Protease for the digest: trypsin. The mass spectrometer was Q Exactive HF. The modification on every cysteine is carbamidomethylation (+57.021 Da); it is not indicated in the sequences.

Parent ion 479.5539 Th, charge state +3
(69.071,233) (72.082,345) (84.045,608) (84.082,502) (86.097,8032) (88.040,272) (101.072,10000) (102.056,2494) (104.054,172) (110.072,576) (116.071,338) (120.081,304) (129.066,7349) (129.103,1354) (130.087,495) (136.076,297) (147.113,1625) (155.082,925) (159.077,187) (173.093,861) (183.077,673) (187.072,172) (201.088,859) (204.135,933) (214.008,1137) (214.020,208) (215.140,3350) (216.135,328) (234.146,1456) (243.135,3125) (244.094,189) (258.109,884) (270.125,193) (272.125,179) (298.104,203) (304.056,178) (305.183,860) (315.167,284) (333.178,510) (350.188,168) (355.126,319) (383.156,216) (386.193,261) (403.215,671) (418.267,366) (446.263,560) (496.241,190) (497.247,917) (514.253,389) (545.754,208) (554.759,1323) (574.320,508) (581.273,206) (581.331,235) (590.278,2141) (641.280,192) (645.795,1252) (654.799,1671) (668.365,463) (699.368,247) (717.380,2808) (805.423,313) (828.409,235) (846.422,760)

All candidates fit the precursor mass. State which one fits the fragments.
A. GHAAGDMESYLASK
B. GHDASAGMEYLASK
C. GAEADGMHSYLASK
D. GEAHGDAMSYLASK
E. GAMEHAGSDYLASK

Option: C; peptide: GAEADGMHSYLASK.

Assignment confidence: near certain
Explained peaks: 84.045 -> E-H2O immonium; 84.082 -> K-NH3 immonium; 86.097 -> L/I immonium; 88.040 -> D immonium; 101.072 -> a2; 102.056 -> E immonium; 104.054 -> M immonium; 110.072 -> H immonium; 129.066 -> b2; 129.103 -> y1-H2O; 130.087 -> y1-NH3; 136.076 -> Y immonium; 147.113 -> y1; 159.077 -> internal AS; 173.093 -> internal AE-CO; 183.077 -> internal AE-H2O; 187.072 -> internal AD; 201.088 -> internal AE; 216.135 -> y2-H2O; 234.146 -> y2; 244.094 -> internal ADG; 258.109 -> b3; 272.125 -> internal AEA; 305.183 -> y3; 403.215 -> y7++; 418.267 -> y4; 497.247 -> y9++; 545.754 -> y10-H2O++; 554.759 -> y10++; 581.273 -> y11-H2O++; 581.331 -> y5; 590.278 -> y11++; 645.795 -> y12-H2O++; 654.799 -> y12++; 668.365 -> y6; 805.423 -> y7